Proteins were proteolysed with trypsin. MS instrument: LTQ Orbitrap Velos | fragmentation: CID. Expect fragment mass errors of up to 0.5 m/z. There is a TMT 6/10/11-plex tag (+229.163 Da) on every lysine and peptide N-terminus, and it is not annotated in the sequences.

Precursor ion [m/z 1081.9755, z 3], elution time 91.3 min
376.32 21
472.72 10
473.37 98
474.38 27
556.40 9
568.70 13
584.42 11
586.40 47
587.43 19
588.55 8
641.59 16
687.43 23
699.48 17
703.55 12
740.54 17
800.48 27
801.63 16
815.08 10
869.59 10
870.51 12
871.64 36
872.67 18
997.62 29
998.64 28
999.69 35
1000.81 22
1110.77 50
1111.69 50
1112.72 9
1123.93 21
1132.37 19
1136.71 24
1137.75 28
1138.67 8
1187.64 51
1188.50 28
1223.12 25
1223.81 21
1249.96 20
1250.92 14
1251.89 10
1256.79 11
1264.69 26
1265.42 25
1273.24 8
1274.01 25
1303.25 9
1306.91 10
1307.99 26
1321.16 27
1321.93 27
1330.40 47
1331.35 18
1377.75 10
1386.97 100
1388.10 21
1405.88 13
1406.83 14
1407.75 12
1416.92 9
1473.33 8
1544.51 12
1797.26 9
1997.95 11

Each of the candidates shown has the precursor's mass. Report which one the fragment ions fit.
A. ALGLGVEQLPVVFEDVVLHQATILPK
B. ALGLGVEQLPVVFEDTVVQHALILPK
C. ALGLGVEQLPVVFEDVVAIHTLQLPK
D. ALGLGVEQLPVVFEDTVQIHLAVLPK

Option A: ALGLGVEQLPVVFEDVVLHQATILPK. b and y ions with a match: 26 for A, 18 for B, 18 for C and 16 for D.

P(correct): 99%
Peaks accounted for:
- 376.32: y1+
- 473.37: y2+
- 474.38: y2+ M+1
- 584.42: b4+
- 586.40: y3+
- 587.43: y3+ M+1
- 641.59: b5+
- 699.48: y4+
- 740.54: b6+
- 800.48: y5+
- 801.63: y5+ M+1
- 869.59: b7+
- 871.64: y6+
- 872.67: y6+ M+1
- 997.62: b8+
- 999.69: y7+
- 1000.81: y7+ M+1
- 1110.77: b9+
- 1136.71: y8+
- 1187.64: b20++
- 1223.12: b21++
- 1249.96: y9+
- 1250.92: y9+ M+1
- 1273.24: b22++
- 1306.91: b11+
- 1405.88: b12+
- 1406.83: y24-H2O++